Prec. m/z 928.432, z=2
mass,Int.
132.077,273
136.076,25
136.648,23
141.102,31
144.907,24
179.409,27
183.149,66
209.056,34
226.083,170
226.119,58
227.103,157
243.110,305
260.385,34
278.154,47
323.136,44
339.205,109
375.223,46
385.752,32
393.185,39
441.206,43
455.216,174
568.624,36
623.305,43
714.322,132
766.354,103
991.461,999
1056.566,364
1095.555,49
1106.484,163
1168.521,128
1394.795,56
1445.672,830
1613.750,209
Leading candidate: NQPAPELDPQMLEDMK [fairly high, 90%]
Mods: none | Elemental formula: C78H126N20O28S2 | Bond coverage: 7 of 15 | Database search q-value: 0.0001 | Protein match: Neurochondrin homolog (LOC113498920, A0A7E5W2Y6) | Position in protein: 508-523 | Observed mass: 1854.849 Da | Residues the ladder does not order: N1-Q2, P3-A4, P5-L7, P9-Q10, M11-E13, M15-K16
Assigned peaks:
| m/z | ion |
|---|---|
| 278.154 | y2+ |
| 393.185 | y3+ |
| 766.354 | y6+ |
| 991.461 | y8+ |
| 1106.484 | y9+ |
| 1445.672 | y12+ |
| 1613.750 | y14+ |
| 243.110 | b2+ |
| 714.322 | y12-H2O++ |
| 226.083 | b2-NH3+ |
| 323.136 | b3-NH3+ |
| 226.119 | QP internal |
| 227.103 | PE internal |
| 455.216 | PELD internal |
| 623.305 | PAPELD internal |

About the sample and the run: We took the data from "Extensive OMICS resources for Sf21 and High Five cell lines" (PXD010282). Species in the dataset: Spodoptera frugiperda and Trichoplusia ni. Conditions of this sample: strain: High Five; material: cells; extract: tryptic peptides, high pH reversed-phase prefractionated; method: MaxQuant Andromeda peak list, HCD FTMS. The proteins were cleaved with trypsin. The software merged each recognised isotope cluster into one peak at charge 1.